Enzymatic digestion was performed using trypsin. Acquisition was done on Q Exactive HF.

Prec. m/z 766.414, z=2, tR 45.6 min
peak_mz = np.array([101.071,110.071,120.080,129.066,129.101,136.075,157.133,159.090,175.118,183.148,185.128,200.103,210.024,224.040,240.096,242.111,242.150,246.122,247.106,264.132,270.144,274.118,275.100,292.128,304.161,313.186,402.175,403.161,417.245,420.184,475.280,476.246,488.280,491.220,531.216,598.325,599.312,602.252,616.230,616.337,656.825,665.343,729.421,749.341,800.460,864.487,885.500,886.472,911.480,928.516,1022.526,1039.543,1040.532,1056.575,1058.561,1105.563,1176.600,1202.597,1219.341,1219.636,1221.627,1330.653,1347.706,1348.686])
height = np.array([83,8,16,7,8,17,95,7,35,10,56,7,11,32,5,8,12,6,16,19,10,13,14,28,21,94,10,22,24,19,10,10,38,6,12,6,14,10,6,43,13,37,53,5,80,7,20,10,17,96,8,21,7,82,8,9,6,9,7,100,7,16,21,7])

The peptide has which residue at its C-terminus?
R = arginine.

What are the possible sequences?
AIQYQQALQALER [99%]

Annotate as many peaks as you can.
175.12: y1 | 304.16: y2 | 417.25: y3 | 488.28: y4 | 616.34: y5 | 729.42: y6 | 800.46: y7 | 928.52: y8 | 1056.58: y9 | 1219.64: y10 | 1347.71: y11 | 185.13: b2 | 313.19: b3 | 476.25: b4 | 598.33: y5-H2O | 599.31: y5-NH3 | 1039.54: y9-NH3 | 665.34: y11-H2O(2+) | 157.13: a2 | 200.10: int. QA | 242.15: int. IQ | 264.13: int. QY-CO | 292.13: int. QY | 420.18: int. QYQ | 491.22: int. YQQA | 101.07: imm(Q) | 136.08: imm(Y)